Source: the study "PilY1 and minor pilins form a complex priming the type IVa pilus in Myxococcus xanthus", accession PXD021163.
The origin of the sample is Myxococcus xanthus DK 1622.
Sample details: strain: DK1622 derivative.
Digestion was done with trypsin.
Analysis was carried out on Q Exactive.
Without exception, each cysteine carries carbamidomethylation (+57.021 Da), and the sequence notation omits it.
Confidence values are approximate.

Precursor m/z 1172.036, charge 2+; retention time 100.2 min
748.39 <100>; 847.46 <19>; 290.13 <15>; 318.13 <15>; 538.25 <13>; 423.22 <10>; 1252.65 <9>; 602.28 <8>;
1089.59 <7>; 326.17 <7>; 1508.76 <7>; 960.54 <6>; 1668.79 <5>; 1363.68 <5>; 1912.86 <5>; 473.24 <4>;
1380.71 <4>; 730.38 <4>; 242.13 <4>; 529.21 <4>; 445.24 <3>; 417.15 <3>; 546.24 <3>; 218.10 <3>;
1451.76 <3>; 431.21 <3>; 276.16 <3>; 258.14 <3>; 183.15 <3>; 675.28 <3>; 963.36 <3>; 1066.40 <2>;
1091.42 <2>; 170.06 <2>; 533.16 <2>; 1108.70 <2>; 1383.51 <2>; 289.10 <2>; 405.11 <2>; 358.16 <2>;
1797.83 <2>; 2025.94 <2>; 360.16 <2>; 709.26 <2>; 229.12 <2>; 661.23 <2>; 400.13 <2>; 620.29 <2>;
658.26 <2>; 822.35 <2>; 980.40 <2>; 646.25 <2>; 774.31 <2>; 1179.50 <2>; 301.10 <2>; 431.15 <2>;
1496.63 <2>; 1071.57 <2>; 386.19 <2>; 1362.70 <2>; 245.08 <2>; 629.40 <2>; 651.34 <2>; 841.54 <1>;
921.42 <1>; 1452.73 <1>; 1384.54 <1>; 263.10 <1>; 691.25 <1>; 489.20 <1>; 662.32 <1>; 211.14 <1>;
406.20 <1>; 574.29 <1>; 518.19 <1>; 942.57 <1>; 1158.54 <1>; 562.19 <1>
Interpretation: WMLDECGAQYEIVPIDFEK
Probability: 0.99
Modifications: only the fixed ones; Calculated monoisotopic mass: 2342.0599 Da; Cleavages seen: 16 of 18; Source protein: Glutathione S-transferase domain protein (MXAN_0548, Q1DEV6); Location: 16-34; Species: Myxococcus xanthus; Precursor neutral mass: 2342.057 Da
Peak identities: int. PI-CO at 183.15, int. PI at 211.14, int. LD at 229.12, int. DE at 245.08, y2-H2O at 258.14, int. DF at 263.10, y2 at 276.16, int. CGA at 289.10, a2 at 290.13, b2 at 318.13, int. PID at 326.17, int. LDE at 358.16, int. MLD at 360.16, int. DEC at 405.11, y3-NH3 at 406.20, int. CGAQ at 417.15, y3 at 423.22, b3 at 431.21, int. PIDF at 473.24, int. MLDE at 489.20, int. LDEC at 518.19, y4 at 538.25, b4 at 546.24, int. PIDFE at 602.28, y5 at 651.34, b5 at 675.28, y6-H2O at 730.38, y6 at 748.39, y7 at 847.46, y8 at 960.54, b8 at 963.36, y9-H2O at 1071.57, y9 at 1089.59, b9 at 1091.42, y10 at 1252.65, y11-H2O at 1362.70, y11-NH3 at 1363.68, y11 at 1380.71, y12 at 1451.76, b12 at 1496.63, y13 at 1508.76, y14 at 1668.79, y15 at 1797.83, y16 at 1912.86, y17 at 2025.94